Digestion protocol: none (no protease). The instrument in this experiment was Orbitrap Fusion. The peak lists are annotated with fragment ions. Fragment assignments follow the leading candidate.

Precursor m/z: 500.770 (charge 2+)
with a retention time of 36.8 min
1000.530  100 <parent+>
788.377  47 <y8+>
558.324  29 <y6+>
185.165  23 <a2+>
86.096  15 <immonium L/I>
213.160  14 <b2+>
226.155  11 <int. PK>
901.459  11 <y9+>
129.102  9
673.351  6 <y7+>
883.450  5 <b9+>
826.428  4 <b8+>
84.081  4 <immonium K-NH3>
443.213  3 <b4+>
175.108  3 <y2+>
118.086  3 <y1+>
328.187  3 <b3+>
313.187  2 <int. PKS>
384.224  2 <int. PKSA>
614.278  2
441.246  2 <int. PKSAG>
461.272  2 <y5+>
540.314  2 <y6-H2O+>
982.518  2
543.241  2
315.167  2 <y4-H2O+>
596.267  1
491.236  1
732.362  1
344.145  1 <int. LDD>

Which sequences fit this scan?
VLDDPKSAGV
Assignment confidence: confident
Close rivals: none close

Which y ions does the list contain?
y1, y2, y5, y6, y7, y8 and y9.

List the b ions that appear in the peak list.
b2, b3, b4, b8 and b9.